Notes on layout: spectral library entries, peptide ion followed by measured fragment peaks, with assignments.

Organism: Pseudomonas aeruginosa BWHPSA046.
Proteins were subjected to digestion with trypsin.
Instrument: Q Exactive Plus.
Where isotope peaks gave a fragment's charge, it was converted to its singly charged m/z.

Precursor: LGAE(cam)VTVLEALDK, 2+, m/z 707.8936
(888.503,100) = y8
(987.572,68) = y9
(159.076,51)
(688.389,30) = y6
(315.130,30) = internal GAE(cam)
(171.113,22) = b2
(428.211,22) = b4
(136.076,18)
(787.461,18) = y7
(258.108,17) = internal AE(cam)
(1173.642,15) = y10
(575.305,15) = y5
(446.260,15) = y4
(1301.686,15) = y12
(120.081,12)
(400.221,11) = a4
(230.113,10) = internal AE(cam)-CO
(129.103,10) = y1-H2O
(242.150,9) = b3
(414.200,7) = internal GAE(cam)V
(262.141,7) = y2
(127.087,6)
(175.120,6)
(147.113,6) = y1
(578.317,6) = y10-H2O 2+
(143.118,6) = a2
(110.072,6)
(375.224,6) = y3
(201.124,5) = internal VT
(482.261,5)
(499.293,5)
(357.176,5) = internal AE(cam)V
(243.133,5) = internal LE
(197.130,5)
(228.136,5)
(159.091,5)
(314.173,4) = internal LEA
(283.144,4)
(1244.665,4) = y11
(937.432,4)
(514.287,4)
(130.087,4) = y1-NH3
(383.192,4)
(390.186,4)
(130.066,4)
(690.381,4)
(720.350,4)
(972.527,4)
(527.281,3) = b5
(240.134,3)
(742.394,3)
(389.178,3)
(312.155,3)
(1098.606,3)
(183.113,3) = internal VT-H2O
(101.072,3)
(296.197,3)
(333.197,3)
(216.098,3)
(381.213,3)
(993.470,3)
(173.128,3) = internal VT-CO
(286.142,3) = internal E(cam)V
(185.092,2)
Confidence in the match: very likely, 90%